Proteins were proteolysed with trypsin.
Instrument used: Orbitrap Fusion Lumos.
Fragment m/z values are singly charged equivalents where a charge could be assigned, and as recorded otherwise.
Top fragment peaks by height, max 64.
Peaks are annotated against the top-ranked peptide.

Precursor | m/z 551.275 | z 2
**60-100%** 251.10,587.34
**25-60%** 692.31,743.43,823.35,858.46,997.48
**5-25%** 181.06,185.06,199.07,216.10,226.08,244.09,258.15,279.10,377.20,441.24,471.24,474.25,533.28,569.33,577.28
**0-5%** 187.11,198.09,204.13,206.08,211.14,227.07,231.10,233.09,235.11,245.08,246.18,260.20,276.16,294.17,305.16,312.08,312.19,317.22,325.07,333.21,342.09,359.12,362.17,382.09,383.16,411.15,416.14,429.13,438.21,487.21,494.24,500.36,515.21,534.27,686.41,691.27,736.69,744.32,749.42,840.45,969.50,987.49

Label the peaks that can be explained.
- 211.14: int. PL
- 216.10: a2
- 226.08: b2-18
- 227.07: b2-17
- 231.10: int. TE
- 244.09: b2
- 245.08: int. ED
- 258.15: y2-18
- 276.16: y2
- 294.17: y5^2
- 312.19: int. PLT
- 342.09: b3-17
- 359.12: b3
- 377.20: y3
- 416.14: b4
- 441.24: int. PLTE
- 487.21: a5
- 515.21: b5
- 569.33: y5-18
- 587.34: y5
- 686.41: y6
- 743.43: y7
- 840.45: y8-18
- 858.46: y8
- 969.50: y9-18

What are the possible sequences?
NEDGVPLTEK
Reliability: almost certain

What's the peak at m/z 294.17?
m/z: 294.17 | Ion: y5^2 | Description: the last 5 residues (PLTEK), charge 2+

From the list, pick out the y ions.
y2, y3, y5, y6, y7 and y8.

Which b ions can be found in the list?
b2, b3, b4 and b5.

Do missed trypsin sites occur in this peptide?
It has none.